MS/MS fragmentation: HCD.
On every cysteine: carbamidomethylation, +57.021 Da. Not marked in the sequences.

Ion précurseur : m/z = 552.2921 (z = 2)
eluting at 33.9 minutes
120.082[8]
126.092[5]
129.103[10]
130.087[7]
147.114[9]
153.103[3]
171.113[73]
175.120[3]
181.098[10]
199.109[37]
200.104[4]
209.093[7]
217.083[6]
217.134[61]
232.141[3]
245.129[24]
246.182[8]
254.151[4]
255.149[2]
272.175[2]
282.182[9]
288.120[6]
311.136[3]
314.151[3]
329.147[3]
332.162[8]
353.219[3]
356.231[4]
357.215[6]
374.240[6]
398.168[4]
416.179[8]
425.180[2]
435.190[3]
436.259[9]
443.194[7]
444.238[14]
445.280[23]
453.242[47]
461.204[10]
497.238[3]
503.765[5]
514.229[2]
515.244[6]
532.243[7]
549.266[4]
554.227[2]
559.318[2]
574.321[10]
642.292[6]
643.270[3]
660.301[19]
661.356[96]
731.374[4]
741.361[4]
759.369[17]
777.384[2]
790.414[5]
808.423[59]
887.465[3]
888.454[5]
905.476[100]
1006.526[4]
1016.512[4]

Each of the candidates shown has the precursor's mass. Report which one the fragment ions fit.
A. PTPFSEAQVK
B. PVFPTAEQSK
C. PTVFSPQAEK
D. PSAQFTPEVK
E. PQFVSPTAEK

Best fit: A
Count the b and y ions that match: 12 for A, 3 for B, 6 for C, 4 for D and 3 for E.

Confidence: high, 99%
Assignments: {"Imm-F": 120.082, "y1-H2O": 129.103, "y1-NH3": 130.087, "y1": 147.114, "a2": 171.113, "b2-H2O": 181.098, "b2": 199.109, "int AQ": 200.104, "int SE": 217.083, "int PF-CO": 217.134, "int PF": 245.129, "y2": 246.182, "int SEA": 288.120, "int EAQ-H2O": 311.136, "int PFS-H2O": 314.151, "int EAQ": 329.147, "int PFS": 332.162, "y3-H2O": 356.231, "y3-NH3": 357.215, "y3": 374.240, "int SEAQ": 416.179, "int FSEA": 435.190, "y8-H2O++": 444.238, "y4": 445.280, "y8++": 453.242, "int PFSE": 461.204, "y9++": 503.765, "int PFSEA": 532.243, "y5": 574.321, "int PFSEAQ": 660.301, "y6": 661.356, "y7-H2O": 790.414, "y7": 808.423, "y8-H2O": 887.465, "y8-NH3": 888.454, "y8": 905.476, "y9": 1006.526}